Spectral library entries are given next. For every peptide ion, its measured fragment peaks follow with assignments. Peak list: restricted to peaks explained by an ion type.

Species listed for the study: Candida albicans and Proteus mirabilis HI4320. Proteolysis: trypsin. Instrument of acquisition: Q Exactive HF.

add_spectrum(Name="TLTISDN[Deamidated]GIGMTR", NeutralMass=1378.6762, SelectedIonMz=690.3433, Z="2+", mzs=[187.144,634.334,215.139,951.420,298.176,749.360,316.188,175.119,1165.556,464.231,1064.502,864.378,143.118,197.128,731.354,732.336,259.140,201.123,276.167,577.316,173.129,447.198,171.113,933.407,158.093,366.179,228.135,407.209,1147.539], intensities=[999,474,385,306,263,256,116,112,108,81,81,77,53,41,36,35,33,28,27,25,24,22,17,17,15,14,14,13,13], annotation=["a2","y6","b2","y9","b3-H2O","y7","b3","y1","y11","y4","y10","y8","int GI-CO","b2-H2O","y7-H2O","y7-NH3","y2-NH3","int IS","y2","y5","int IS-CO","y4-NH3","int GI","y9-H2O","y1-NH3","y7-H2O²⁺","int GIG","y3","y11-H2O"])
Estimated confidence: firm

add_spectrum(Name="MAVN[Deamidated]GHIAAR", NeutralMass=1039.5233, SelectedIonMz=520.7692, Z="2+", mzs=[175.119,175.090,739.382,624.359,203.084,430.276,838.451,317.193,158.092,310.113,909.482,567.337,284.172], intensities=[999,793,740,675,487,395,346,276,251,240,155,129,107], annotation=["y1","a2","y7","y6","b2","y4","y8","y3","y1-NH3","int N[Deamidated]GH","y9","y5","y5²⁺"])
Estimated confidence: firm

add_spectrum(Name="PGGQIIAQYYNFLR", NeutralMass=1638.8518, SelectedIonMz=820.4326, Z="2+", mzs=[340.162,1074.538,1187.623,453.246,212.104,155.081,120.081,175.119,312.166,425.250,436.217,136.075,875.434,1003.494,243.107,712.376,186.087,549.310,1300.691,127.086,288.202,323.132,363.165,532.289], intensities=[999,534,426,319,315,294,284,250,193,193,169,169,168,147,143,131,129,118,109,101,81,76,69,61], annotation=["b4","y8","y9","b5","b3","b2","imm. F","y1","a4","a5","b5-NH3","imm. Y","y6","y7","int GGQ","y5","int GQ","y4","y10","a2","y2","b4-NH3","int AQY","y4-NH3"])
Estimated confidence: firm

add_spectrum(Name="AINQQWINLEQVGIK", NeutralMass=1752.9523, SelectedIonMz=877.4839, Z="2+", mzs=[159.092,157.133,317.220,147.113,416.288,1013.594,900.513,129.102,185.129,673.387,371.169,544.346,299.171,527.315,130.086,1199.673,485.234,786.470,427.232,883.480,357.178,428.229,538.265,339.168], intensities=[999,939,704,691,676,622,591,541,503,445,421,388,380,320,311,281,278,252,250,195,173,158,145,134], annotation=["imm. W","a2","y3","y1","y4","y9","y8","y1-H2O","b2","y6","int NQQ","y5","b3","y5-NH3","y1-NH3","y10","int NLEQ","y7","b4","y8-NH3","int NLE","int QWI","b5-NH3","int NLE-H2O"])
Estimated confidence: firm

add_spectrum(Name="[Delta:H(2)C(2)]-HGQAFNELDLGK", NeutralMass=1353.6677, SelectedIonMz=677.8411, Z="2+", mzs=[129.102,204.133,120.080,147.112,136.086,186.123,810.348,349.160,130.086,317.216,576.276,187.108,1039.470,420.201,1038.462,164.082], intensities=[999,943,940,705,468,456,416,408,391,343,326,325,318,268,250,207], annotation=["y1-H2O","y2","imm. F","y1","a1","y2-H2O","b7","b3","y1-NH3","y3","b10²⁺","y2-NH3","b9 M+1","b4","b9","b1"])
Estimated confidence: good